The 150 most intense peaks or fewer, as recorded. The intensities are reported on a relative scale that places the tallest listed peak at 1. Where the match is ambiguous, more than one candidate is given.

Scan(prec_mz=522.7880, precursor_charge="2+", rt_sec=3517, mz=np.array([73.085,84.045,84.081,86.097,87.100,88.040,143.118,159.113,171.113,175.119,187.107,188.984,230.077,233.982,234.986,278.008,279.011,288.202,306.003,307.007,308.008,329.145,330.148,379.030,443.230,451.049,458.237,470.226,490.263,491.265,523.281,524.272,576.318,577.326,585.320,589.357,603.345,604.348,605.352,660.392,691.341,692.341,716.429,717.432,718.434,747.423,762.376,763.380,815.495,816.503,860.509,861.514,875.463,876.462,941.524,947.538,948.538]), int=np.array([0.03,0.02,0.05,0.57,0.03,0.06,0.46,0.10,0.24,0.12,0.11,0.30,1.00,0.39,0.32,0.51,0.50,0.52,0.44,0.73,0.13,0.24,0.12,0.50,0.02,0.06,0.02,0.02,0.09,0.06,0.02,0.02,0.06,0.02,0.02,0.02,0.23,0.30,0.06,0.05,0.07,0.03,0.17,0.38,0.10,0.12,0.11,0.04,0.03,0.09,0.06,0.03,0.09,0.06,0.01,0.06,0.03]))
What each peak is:
175.119 y1
288.202 y2
490.263 y4
603.345 y5
716.429 y6
815.495 y7
230.077 b2
329.145 b3
88.040 a1
86.097 imm. L/I
87.100 imm. L/I+i
330.148 b3+i
491.265 y4+i
Rank 1: DNVILSDIR
How sure: almost certain
Elemental formula: C44H77N13O16; Calculated monoisotopic mass: 1043.5611 Da; Error: +0.3 ppm; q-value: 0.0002; Organism: Mus musculus; Observed mass: 1043.561 Da

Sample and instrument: Derived from Mus musculus. Recorded for this sample: material: nuclear extract; extract: GFP-trap immunoprecipitate. Peptides were generated by digestion with trypsin. Mass spectrometer Q Exactive HF-X, fragmentation HCD.